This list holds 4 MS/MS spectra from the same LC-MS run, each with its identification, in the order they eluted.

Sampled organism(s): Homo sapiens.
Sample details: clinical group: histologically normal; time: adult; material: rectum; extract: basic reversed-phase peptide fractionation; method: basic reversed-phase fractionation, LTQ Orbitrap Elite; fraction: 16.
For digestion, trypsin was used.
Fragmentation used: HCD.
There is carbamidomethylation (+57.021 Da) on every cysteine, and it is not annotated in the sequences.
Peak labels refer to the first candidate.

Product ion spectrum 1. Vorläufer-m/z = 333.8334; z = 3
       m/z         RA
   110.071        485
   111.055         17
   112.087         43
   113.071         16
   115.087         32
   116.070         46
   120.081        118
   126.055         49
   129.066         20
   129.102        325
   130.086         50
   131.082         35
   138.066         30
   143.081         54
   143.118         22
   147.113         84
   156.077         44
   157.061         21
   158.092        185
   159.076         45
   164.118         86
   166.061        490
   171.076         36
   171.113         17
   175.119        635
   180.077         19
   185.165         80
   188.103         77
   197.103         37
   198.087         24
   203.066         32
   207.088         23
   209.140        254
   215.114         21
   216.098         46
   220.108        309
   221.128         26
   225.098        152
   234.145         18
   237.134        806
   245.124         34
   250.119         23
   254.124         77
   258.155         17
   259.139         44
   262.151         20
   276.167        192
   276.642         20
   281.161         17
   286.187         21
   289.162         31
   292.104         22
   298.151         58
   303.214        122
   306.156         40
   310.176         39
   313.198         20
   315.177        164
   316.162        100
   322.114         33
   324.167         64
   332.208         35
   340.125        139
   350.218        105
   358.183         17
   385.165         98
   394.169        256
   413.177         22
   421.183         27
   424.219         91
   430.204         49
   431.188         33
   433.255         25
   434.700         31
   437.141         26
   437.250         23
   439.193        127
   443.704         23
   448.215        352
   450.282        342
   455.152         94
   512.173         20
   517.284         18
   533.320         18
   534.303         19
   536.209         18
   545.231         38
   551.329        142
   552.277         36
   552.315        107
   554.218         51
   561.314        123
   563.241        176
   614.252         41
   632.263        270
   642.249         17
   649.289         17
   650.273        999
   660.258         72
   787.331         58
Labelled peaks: y1 +R at 175.12; y2 +T at 276.17; y4 +DG at 448.22; y5 +N[+0.9840] at 563.24; y6 +S at 650.27; y7 +H at 787.33; y7 2+ at 394.17; y8 2+ +V at 443.70; b3 +LVH at 350.22; b4 +S at 437.25; b5 +N[+0.9840] at 552.28; b5 2+ at 276.64; y1-NH3 at 158.09; y2-H2O at 258.16; y2-NH3 at 259.14; y3-H2O at 315.18; y3-NH3 at 316.16; y4-H2O at 430.20; y4-NH3 at 431.19; y4-NH3 2+ at 216.10; y5-H2O at 545.23; y6-H2O at 632.26; y7-H2O 2+ at 385.17; y8-H2O 2+ at 434.70; b3-H2O at 332.21; b6-H2O at 649.29; a2 at 185.17; internal-GT-CO at 131.08; internal-GT at 159.08; internal-HS-CO at 197.10; internal-SN[+0.9840] at 203.07; internal-HS-H2O at 207.09; internal-VH-CO at 209.14; internal-HS at 225.10; internal-VH at 237.13; internal-VHS-H2O at 306.16; internal-HSN[+0.9840]-H2O at 322.11; internal-VHS at 324.17; internal-HSN[+0.9840] at 340.13; internal-VHSN[+0.9840] at 439.19; internal-HSN[+0.9840]D at 455.15; Imm-H at 110.07; Imm-R-NH3 at 112.09
ID: LVHSN[+0.9840]DGTR (99%)
Share of listed intensity explained: 64%
From protein: Smoothelin (SMTN, P53814)

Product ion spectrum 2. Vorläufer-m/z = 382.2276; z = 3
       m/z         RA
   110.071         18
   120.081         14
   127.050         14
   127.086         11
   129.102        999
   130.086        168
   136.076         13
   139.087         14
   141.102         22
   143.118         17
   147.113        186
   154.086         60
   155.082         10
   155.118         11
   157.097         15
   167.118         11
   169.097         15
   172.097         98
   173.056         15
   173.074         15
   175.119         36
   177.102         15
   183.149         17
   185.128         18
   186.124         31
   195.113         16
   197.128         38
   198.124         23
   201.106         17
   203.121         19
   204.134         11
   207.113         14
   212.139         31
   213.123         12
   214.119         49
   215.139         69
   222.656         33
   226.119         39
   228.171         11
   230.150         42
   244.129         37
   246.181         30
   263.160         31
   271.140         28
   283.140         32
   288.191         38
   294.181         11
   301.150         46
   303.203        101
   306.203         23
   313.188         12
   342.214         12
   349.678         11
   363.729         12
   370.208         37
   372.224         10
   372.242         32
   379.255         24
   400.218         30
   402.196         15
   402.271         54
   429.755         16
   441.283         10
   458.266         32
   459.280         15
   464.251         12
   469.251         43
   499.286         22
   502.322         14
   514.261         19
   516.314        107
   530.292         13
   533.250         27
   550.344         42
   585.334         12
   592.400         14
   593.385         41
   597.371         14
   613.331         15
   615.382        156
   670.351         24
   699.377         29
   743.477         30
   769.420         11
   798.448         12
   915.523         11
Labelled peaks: y1 +K at 147.11; y2 +V at 246.18; y3 +G at 303.20; y4 +V at 402.27; y5 +N at 516.31; y6 +V at 615.38; y7 +K at 743.48; y7 2+ at 372.24; y8 2+ +N[+0.9840] at 429.76; y9 +G at 915.52; y9 2+ at 458.27; b2 +TK at 230.15; b4 +GN[+0.9840] at 402.20; b5 +K at 530.29; y1-H2O at 129.10; y1-NH3 at 130.09; y2-H2O at 228.17; y5-NH3 at 499.29; y7-NH3 2+ at 363.73; b2-H2O at 212.14; b2-NH3 at 213.12; internal-NVG at 271.14; internal-KGN[+0.9840] at 301.15; internal-VNV at 313.19; internal-KVN at 342.21; internal-VNVG at 370.21; internal-GN[+0.9840]KV at 400.22; internal-KVNV at 441.28
ID: TKGN[+0.9840]KVNVGVK (99%)
Share of listed intensity explained: 62%
From protein: Calponin-1 (CNN1, P51911)

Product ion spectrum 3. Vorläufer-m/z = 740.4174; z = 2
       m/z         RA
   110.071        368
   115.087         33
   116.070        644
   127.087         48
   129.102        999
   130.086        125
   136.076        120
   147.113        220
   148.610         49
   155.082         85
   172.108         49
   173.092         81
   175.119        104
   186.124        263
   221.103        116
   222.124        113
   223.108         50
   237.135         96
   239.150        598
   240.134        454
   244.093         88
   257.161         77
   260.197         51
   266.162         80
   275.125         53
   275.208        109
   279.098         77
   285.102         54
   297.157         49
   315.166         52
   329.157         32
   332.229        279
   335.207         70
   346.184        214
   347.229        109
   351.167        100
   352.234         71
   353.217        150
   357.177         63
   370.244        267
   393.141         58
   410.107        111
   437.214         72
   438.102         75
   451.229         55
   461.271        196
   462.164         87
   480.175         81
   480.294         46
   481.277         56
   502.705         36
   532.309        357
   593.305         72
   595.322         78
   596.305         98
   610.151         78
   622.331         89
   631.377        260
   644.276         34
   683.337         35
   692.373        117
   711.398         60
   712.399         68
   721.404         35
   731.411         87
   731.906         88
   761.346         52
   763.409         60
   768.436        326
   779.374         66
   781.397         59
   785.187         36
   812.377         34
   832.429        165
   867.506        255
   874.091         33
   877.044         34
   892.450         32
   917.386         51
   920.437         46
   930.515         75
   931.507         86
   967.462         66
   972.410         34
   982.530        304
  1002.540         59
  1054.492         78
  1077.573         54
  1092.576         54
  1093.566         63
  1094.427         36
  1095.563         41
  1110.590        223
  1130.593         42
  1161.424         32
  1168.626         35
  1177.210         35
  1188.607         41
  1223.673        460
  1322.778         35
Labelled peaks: y1 +K at 147.11; y2 +K at 275.21; y3 +G at 332.23; y4 +E at 461.27; y5 +A at 532.31; y6 +V at 631.38; y7 +H at 768.44; y8 +V at 867.51; y9 +D at 982.53; y10 +Q at 1110.59; y11 +L at 1223.67; b2 +QK at 257.16; b3 +L at 370.24; b6 +QDV at 712.40; y1-H2O at 129.10; y1-NH3 at 130.09; y10-H2O at 1092.58; y10-NH3 at 1093.57; b2-H2O at 239.15; b2-NH3 at 240.13; b3-H2O at 352.23; b3-NH3 at 353.22; b4-H2O at 480.29; b4-NH3 at 481.28; b5-H2O at 595.32; b5-NH3 at 596.31; b7-NH3 at 832.43; b8-H2O at 930.52; b8-NH3 at 931.51; b9-NH3 at 1002.54; b10-H2O at 1130.59; b11-NH3 at 1188.61; p-H2O 2+ at 731.41; p-NH3 2+ at 731.91; internal-GK at 186.12; internal-VH at 237.14; internal-QD at 244.09; internal-EGK-H2O at 297.16; internal-EGK at 315.17; internal-LQD at 357.18; internal-HVAE at 437.21; internal-DVHV at 451.23; Imm-H at 110.07
ID: QKLQDVHVAEGKK (99%)
Share of listed intensity explained: 65%
From protein: Myosin light chain kinase, smooth muscle (MYLK, Q15746)

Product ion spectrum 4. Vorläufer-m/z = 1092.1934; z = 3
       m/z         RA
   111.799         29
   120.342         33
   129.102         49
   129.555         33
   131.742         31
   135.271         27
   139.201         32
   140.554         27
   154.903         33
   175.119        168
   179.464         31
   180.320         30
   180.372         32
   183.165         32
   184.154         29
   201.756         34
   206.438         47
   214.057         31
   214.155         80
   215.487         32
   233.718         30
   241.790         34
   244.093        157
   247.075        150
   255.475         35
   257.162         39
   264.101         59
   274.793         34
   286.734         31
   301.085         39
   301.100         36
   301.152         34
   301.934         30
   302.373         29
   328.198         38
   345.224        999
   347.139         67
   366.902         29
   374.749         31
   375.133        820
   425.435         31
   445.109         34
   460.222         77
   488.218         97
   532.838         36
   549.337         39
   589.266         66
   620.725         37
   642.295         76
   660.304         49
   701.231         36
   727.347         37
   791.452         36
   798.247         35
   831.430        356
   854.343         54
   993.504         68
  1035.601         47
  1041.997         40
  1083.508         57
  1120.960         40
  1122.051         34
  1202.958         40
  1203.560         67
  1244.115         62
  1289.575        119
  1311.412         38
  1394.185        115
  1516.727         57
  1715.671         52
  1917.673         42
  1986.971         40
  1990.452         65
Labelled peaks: y1 +R at 175.12; y3 +GL at 345.22; y8 at 831.43; y11 +EQD at 1203.56; y19 2+ at 993.50; y23 2+ at 1244.12; y26 2+ +TAQ at 1394.19; b2 +MD at 247.08; b3 +Q at 375.13; b4 +I at 488.22; b5 +T at 589.27; b6 +A at 660.30; b11 at 1289.58; b13 +KV at 1516.73; y3-NH3 at 328.20; b6-H2O at 642.30; a3 at 347.14; a4 at 460.22; internal-DQ at 244.09; internal-QK at 257.16; internal-TAQ at 301.15
ID: MDQITAQKEEDKVGGTPSREQDAAQTDGLR (90%)
Share of listed intensity explained: 65%
From protein: Synaptopodin-2 (SYNPO2, Q9UMS6)